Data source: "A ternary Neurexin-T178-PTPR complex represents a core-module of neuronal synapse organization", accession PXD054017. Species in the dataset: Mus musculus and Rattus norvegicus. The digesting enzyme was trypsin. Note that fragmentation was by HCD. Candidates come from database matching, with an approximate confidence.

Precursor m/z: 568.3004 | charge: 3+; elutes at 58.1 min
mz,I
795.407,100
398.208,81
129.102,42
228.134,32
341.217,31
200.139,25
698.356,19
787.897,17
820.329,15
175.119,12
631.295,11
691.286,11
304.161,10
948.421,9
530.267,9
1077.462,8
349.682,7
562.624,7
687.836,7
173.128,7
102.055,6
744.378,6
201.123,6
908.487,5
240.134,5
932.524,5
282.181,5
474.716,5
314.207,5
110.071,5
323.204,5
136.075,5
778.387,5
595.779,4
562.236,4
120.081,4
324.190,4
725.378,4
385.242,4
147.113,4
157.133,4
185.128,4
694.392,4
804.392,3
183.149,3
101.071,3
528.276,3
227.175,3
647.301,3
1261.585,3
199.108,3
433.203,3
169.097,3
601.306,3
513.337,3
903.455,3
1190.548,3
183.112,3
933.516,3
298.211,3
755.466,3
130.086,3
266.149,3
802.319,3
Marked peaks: 175.12: y1 +R | 304.16: y2 +E | 433.20: y3 +E | 691.29: y5 +EE | 820.33: y6 +E | 948.42: y7 +K | 474.72: y7^2 | 1077.46: y8 +E | 1190.55: y9 +L | 595.78: y9^2 | 1261.59: y10 +A | 631.30: y10^2 | 687.84: y11^2 +L | 744.38: y12^2 +L | 787.90: y13^2 +S | 513.34: b5 | 755.47: b7 +LE | 802.32: y6-H2O | 199.11: b2-NH3 | 562.62: precursor-NH3^3 | 298.21: internal-LLA | 314.21: internal-SLL | 385.24: internal-SLLA | 102.06: E immonium
Possible identities:
#1 KSLLALEKEEEEER | 99%
Modified residues: none | Mass error: +0.5 ppm | Matched intensity: 26% | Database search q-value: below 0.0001 | Measured neutral mass: 1701.879 Da | Stretches of unproven order: none